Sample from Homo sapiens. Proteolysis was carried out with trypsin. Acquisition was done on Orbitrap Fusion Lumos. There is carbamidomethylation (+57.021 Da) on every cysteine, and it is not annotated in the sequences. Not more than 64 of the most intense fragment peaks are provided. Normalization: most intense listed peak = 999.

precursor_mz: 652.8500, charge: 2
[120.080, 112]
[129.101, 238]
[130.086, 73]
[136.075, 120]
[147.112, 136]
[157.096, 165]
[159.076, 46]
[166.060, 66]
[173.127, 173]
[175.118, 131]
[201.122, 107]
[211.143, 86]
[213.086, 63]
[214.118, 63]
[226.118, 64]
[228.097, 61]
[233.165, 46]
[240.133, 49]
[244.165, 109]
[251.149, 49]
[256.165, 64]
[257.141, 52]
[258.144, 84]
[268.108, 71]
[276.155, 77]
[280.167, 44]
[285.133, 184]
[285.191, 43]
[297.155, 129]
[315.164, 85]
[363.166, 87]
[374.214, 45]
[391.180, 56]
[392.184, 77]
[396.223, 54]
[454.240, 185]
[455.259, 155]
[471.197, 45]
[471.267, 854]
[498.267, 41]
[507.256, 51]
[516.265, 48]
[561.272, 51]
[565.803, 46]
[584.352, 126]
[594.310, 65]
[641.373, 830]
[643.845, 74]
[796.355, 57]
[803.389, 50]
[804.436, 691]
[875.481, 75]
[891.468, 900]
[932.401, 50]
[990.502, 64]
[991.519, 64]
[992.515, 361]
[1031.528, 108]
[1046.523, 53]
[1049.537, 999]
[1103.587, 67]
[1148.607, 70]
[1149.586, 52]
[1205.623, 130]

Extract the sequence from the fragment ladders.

Precursor (2+) at m/z 652.8500: neutral mass 1303.685 Da.

With water plus a proton (19.018) as the starting point, the y ladder from the C-terminus reads:
y1 175.118: +156.100 = R
y3 374.214: +199.096 = a gap that could be A + Q
y4 471.267: +97.053 = P
y5 584.352: +113.085 = L/I
y6 641.373: +57.021 = G
y7 804.436: +163.063 = Y
y8 891.468: +87.032 = S
y9 992.515: +101.047 = T
y10 1049.537: +57.022 = G
y11 1148.607: +99.070 = V
y12 1205.623: +57.016 = G
The whole peptide (MH+) lies 99.07 above the last y ion, matching V

In the b series, reading runs from the N-terminus and begins at a proton (1.007):
b? 157.096: +156.089 = a gap that could be R, or G + V
b? 256.165: +99.069 = V

Reading, N- to C-terminus: VGVGTSYGLP<199.096>R (unresolved stretches are given as masses). L stands for leucine or isoleucine, which have the same mass.

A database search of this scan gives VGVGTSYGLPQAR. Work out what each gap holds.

- QA: calculated 199.096, observed 199.096
The whole peptide comes to 1303.688 Da, against 1303.685 measured.

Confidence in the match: 99%
Interpreted peaks:
- y1 +R, 175.12
- y3 +QA, 374.21
- y4 +P, 471.27
- y5 +L, 584.35
- y6 +G, 641.37
- y7 +Y, 804.44
- y8 +S, 891.47
- y9 +T, 992.52
- y10 +G, 1049.54
- y11 +V, 1148.61
- y12 +G, 1205.62
- b2 +VG, 157.10
- b3 +V, 256.17
- y4-NH3, 454.24
- y10-H2O, 1031.53
- y10-H2O(2+), 516.27
- y11-H2O(2+), 565.80
- y12-H2O(2+), 594.31
- b5-H2O, 396.22
- a2, 129.10
- p-H2O(2+), 643.85
- internal GT, 159.08
- internal LP, 211.14
- internal GVG, 214.12
- internal PQ, 226.12
- internal VGT-H2O, 240.13
- internal VGT, 258.14
- internal PQA, 297.16
- internal GVGT, 315.16
- imm(Y), 136.08